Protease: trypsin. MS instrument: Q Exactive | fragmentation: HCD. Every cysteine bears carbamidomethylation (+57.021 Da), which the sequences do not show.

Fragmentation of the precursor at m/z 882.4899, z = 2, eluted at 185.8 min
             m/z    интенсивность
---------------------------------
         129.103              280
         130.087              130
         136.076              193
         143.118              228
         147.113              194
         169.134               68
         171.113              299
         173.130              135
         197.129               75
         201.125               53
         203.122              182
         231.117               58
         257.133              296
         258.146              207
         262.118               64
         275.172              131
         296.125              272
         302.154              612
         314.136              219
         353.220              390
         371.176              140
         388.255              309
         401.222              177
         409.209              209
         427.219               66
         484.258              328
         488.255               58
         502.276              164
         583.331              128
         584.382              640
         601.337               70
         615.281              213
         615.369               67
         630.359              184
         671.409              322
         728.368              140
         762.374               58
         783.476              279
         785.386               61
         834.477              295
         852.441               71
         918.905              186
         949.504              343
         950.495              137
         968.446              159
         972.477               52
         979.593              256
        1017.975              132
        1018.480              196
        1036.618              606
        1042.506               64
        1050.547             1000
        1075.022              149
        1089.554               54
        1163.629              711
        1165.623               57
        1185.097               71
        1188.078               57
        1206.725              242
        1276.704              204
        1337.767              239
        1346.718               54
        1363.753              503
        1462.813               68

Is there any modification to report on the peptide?
Negative.

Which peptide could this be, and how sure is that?
DPTIMGIGPVPAINGALK, probability 0.99

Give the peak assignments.
* 129.10 = y1-H2O
* 130.09 = y1-NH3
* 147.11 = y1
* 296.13 = b3-H2O
* 302.15 = int IMG
* 314.14 = b3
* 388.26 = y4
* 409.21 = b4-H2O
* 427.22 = b4
* 615.28 = b6
* 728.37 = b7
* 783.48 = y8
* 785.39 = b8
* 979.59 = y10
* 1036.62 = y11
* 1206.73 = y13
* 1337.77 = y14

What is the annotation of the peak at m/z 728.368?
m/z 728.368 is assigned as b7, that is, the first 7 residues (DPTIMGI), charge 1+.